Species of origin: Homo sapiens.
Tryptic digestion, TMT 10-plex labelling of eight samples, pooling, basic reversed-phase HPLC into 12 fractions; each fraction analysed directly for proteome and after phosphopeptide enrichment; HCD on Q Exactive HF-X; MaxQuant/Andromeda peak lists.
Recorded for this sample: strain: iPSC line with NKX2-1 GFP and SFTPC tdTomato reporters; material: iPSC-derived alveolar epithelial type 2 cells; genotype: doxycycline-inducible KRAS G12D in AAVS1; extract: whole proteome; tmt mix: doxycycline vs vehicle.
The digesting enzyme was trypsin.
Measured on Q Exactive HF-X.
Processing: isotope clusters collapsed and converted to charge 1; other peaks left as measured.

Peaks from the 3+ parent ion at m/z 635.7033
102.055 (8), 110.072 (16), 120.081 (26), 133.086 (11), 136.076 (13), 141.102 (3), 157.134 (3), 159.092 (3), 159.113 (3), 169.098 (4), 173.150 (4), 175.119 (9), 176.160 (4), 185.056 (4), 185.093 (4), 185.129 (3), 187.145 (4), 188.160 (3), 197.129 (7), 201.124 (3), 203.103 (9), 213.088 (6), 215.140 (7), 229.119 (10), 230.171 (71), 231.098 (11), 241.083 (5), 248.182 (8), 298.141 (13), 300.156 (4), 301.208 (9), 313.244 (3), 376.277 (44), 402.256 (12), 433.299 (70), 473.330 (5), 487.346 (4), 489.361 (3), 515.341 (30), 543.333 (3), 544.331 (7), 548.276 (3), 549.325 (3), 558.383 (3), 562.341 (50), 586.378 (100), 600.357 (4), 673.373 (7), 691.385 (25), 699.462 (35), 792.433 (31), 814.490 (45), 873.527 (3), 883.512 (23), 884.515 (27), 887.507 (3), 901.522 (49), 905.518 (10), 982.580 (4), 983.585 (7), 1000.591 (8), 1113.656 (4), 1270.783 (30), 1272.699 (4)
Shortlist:
- (tmt)-ATLALDSVLTEEGK(tmt) | 99%
Chemical formula: C78[13C]8H147N17[15N]2O28
Mass error: +0.5 ppm
Bond coverage: 13 of 13
Source protein: A-kinase anchor protein 13 (AKAP13, Q12802)
Residues: 900-913
Protein's organism: Homo sapiens
Fragment assignments: 102.055 [imm(E)]; 157.134 [internal LA-CO]; 185.129 [internal LA]; 187.145 [internal TL-CO]; 197.129 [internal TL-H2O]; 201.124 [internal LD-CO]; 203.103 [internal TE-CO]; 213.088 [internal TE-H2O]; 215.140 [internal TL]; 229.119 [internal LD]; 230.171 [cleaved tag]; 231.098 [internal TE]; 300.156 [internal ALD]; 301.208 [b1+]; 376.277 [y1+]; 402.256 [b2+]; 433.299 [y2+]; 487.346 [a3+]; 515.341 [b3+]; 544.331 [y3-H2O+]; 558.383 [a4+]; 562.341 [y3+]; 586.378 [b4+]; 673.373 [y4-H2O+]; 691.385 [y4+]; 699.462 [b5+]; 792.433 [y5+]; 814.490 [b6+]; 873.527 [a7+]; 883.512 [b7-H2O+]; 887.507 [y6-H2O+]; 901.522 [b7+]; 905.518 [y6+]; 982.580 [b8-H2O+]; 1000.591 [b8+]